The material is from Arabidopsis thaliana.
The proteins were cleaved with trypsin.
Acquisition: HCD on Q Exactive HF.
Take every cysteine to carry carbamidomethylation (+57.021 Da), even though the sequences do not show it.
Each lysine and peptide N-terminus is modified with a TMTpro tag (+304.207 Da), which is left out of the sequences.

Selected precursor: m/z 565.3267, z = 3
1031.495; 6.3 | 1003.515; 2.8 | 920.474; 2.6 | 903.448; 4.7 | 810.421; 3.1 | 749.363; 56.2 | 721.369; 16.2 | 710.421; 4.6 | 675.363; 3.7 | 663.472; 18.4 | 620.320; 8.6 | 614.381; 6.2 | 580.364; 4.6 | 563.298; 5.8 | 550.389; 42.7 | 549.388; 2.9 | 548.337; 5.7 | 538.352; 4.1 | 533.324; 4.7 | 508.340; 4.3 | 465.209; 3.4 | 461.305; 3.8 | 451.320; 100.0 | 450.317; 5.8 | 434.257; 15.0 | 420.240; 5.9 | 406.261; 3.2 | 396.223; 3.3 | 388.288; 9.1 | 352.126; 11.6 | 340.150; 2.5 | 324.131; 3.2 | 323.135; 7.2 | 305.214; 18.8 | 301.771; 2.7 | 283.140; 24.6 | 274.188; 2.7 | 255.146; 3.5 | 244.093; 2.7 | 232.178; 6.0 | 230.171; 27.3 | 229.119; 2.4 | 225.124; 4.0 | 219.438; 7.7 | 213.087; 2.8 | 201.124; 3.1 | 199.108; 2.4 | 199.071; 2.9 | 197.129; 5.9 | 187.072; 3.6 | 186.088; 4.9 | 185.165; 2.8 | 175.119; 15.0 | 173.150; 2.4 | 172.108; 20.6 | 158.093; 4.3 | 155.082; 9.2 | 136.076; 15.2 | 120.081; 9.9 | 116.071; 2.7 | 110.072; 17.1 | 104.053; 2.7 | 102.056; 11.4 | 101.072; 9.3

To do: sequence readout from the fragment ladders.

Charge 3+ and m/z 565.3267 put the neutral mass of the precursor at 1692.958 Da.

Take water plus a proton (19.018) as the start and read the y series from the C-terminus:
y1 451.320: +432.302 = K(+304.21)
y2 550.389: +99.069 = V
y3 663.472: +113.083 = L/I
Step from the final y ion to the whole peptide (MH+): 1030.49 = an unresolved gap

b series (read from the N-terminus; start 1.007, a proton):
b1 434.257: +433.250 = E with the terminal +304.21
b2 563.298: +129.041 = E
b3 620.320: +57.022 = G
b4 749.363: +129.043 = E
b? 1031.495: +282.132 = an unresolved gap
From the last b ion to the whole peptide (MH+, less water): 644.46 = an unresolved gap

The steps fix EEGE[gap 282.132]LVK, where a mass stands for residues that they leave open. I and L are not distinguished.

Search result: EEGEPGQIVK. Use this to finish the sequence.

PGQ accounts for the 282.132 gap (calc. 282.133).
Its calculated mass is 1692.954 Da, and the precursor gives 1692.958.

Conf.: 99%
Fragment assignments: 101.072 -> imm Q, 102.056 -> imm E, 155.082 -> internal-PG, 158.093 -> internal-GQ-CO, 186.088 -> internal-GQ, 187.072 -> internal-EG, 283.140 -> internal-PGQ, 305.214 -> whole tag, 396.223 -> internal-PGQI, 406.261 -> a1, 434.257 -> b1, 451.320 -> y1, 550.389 -> y2, 563.298 -> b2, 620.320 -> b3, 663.472 -> y3, 721.369 -> a4, 749.363 -> b4, 1031.495 -> b7